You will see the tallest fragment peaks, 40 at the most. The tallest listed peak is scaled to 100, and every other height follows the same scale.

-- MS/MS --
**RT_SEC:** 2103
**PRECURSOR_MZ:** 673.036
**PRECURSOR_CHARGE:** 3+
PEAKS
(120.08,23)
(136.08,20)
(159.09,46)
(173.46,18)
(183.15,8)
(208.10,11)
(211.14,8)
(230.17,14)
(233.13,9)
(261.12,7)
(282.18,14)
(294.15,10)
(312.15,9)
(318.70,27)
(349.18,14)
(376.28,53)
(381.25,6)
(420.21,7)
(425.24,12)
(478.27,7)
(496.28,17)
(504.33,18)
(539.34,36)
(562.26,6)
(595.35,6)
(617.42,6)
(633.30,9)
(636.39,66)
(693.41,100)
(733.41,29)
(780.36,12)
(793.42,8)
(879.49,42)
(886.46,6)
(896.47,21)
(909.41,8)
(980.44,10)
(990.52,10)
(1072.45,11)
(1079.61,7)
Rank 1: (ac)-ATPLAVNSAASLWGPYK(tmt) 0.99
Modified residues: acetylation on the N-terminus and a TMT 6/10/11-plex tag on K17; Theoretical neutral mass: 2016.0883 Da; Backbone bonds with an ion: 10 of 16; Protein: Nuclear pore complex protein Nup205 (NUP205, Q92621); Protein positions: 2-18; Taxon: Homo sapiens; Precursor neutral mass: 2016.086 Da; Order not shown by the fragments: A1-P3, N7-A10, S11-L12
Peaks accounted for:
y1	376.28
y2	539.34
y3	636.39
y3 2+	318.70
y4	693.41
y5	879.49
y7	1079.61
b3	312.15
b4	425.24
b5	496.28
b6	595.35
b3-H2O	294.15
b5-H2O	478.27
internal-PL-CO	183.15
internal-PL	211.14
internal-PY-CO	233.13
internal-PY	261.12
internal-PLA	282.18
internal-PLAV	381.25
Y immonium	136.08
W immonium	159.09
intact tag	230.17

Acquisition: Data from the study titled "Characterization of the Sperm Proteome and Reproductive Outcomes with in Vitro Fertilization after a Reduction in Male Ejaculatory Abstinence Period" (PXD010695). Sample species: Homo sapiens. Sample details: material: sperm from semen; clinical group: normal. For digestion, trypsin was used. Fragmentation: HCD; instrument: Orbitrap Fusion.